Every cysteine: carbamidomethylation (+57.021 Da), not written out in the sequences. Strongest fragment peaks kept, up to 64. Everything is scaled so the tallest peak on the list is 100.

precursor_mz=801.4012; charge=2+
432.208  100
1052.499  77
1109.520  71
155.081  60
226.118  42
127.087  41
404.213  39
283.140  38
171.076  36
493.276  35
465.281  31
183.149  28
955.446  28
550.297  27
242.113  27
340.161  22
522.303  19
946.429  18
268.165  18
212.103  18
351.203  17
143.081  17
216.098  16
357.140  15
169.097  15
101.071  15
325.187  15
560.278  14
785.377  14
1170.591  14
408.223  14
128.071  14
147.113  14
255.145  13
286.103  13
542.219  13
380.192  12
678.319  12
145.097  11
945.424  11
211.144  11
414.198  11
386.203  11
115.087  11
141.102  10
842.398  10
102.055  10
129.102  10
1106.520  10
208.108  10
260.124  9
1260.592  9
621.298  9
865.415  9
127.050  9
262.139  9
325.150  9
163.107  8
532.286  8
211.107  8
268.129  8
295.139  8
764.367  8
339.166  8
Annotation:
147.113,y1
262.139,y2
432.208,y4
785.377,y8
842.398,y9
955.446,y10
1052.499,y11
1109.520,y12
155.081,b2
226.118,b3
283.140,b4
380.192,b5
493.276,b6
550.297,b7
1170.591,b14
129.102,y1-H2O
414.198,y4-H2O
764.367,y17-NH3++
208.108,b3-H2O
532.286,b7-H2O
127.087,a2
255.145,a4
465.281,a6
522.303,a7
141.102,PA-CO internal
143.081,P[Oxidation]G-CO internal
169.097,PA internal
171.076,P[Oxidation]G internal
183.149,PI-CO internal
211.107,PP[Oxidation] internal
211.144,PI internal
242.113,QP[Oxidation] internal
268.129,GPP[Oxidation] internal
268.165,GPI internal
286.103,P[Oxidation]GD internal
325.150,GPP[Oxidation]G internal
325.187,GPIG internal
339.166,P[Oxidation]GPA internal
101.071,imm. Q
Peptide: GPAGPIGPP[Oxidation]GPAGQP[Oxidation]GDK
Reliability: moderate, 75%
Precursor neutral mass: 1600.788 Da

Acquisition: The study covers Homo sapiens and Mus musculus. Sample conditions: strain: HEp3; material: tumor xenograft; health: head and neck squamous cell carcinoma; tumor state: proliferative; extract: decellularized ECM-enriched insoluble fraction. The protein sample was treated with trypsin for digestion. Data acquired on LTQ Orbitrap Velos.